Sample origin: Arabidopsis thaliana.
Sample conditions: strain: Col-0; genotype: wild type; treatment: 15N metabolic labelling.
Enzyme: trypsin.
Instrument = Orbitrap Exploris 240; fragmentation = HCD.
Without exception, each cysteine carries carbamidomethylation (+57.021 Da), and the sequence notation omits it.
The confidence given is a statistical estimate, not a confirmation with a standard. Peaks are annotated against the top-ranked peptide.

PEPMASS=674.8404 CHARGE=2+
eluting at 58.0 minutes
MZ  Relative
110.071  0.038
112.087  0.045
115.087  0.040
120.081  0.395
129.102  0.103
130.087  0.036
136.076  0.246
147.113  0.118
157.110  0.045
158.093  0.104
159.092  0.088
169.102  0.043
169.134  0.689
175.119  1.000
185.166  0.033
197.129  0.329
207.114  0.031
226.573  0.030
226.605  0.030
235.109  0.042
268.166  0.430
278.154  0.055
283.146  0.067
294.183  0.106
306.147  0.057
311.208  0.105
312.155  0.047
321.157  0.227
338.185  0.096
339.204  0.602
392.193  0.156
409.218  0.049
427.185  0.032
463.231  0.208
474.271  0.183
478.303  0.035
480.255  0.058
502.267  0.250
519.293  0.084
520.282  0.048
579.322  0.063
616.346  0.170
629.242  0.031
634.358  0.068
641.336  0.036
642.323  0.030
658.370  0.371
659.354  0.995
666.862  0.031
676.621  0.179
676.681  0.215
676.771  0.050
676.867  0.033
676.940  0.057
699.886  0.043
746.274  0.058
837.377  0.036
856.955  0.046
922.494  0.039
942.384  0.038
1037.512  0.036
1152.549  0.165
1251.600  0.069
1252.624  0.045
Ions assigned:
- 147.113: y1 +K
- 294.183: y2 +F
- 478.303: y4 +AI
- 922.494: y8
- 1037.512: y9 +D
- 1152.549: y10 +D
- 1251.600: y11 +V
- 197.129: b2 +PV
- 312.155: b3 +D
- 427.185: b4 +D
- 629.242: b6 +SD
- 129.102: y1-H2O
- 130.087: y1-NH3
- 409.218: y7-H2O++
- 169.134: a2
- 120.081: immonium F
Leading candidate: PVDDSDLEAIFK
Confidence: fairly high, 95%
Chemical formula: C60H93N13O22 | Theoretical neutral mass: 1347.6558 Da | Explained intensity: 25% | Cleavages seen: 8 of 11 | Residues whose order the peaks leave open: S5-D6, L7-E8, A9-I10